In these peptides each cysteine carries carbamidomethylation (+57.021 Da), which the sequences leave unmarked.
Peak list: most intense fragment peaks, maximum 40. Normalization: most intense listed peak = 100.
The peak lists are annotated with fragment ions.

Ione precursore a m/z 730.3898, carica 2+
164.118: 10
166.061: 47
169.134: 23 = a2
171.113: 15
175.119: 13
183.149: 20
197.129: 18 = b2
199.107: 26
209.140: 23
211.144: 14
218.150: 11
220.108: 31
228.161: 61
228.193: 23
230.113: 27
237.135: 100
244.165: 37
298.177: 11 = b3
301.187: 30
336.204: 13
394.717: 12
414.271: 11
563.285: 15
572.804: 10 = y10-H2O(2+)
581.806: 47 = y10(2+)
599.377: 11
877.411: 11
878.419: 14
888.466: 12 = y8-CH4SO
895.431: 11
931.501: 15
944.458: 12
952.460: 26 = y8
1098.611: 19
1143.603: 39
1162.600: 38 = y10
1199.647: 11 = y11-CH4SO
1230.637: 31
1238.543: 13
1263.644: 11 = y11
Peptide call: VPTPITEM[Oxidation]EISVK
Confidence: 90%
PTMs: oxidation on M8
Calculated mass: 1458.7640 Da
Error: +0.7 ppm
Bonds covered: 3 of 12
Protein: Semaphorin-3G (SEMA3G, Q9NS98)
Location: 490-502
Taxon: Homo sapiens
Precursor neutral mass: 1458.765 Da

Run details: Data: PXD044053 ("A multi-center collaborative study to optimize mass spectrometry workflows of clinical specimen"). The sample comes from Homo sapiens. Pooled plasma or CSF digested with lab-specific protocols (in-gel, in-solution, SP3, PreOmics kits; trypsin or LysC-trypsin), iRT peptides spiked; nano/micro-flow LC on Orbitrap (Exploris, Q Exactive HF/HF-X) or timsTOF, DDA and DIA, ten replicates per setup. Proteolysis was carried out with trypsin. Fragmentation by HCD.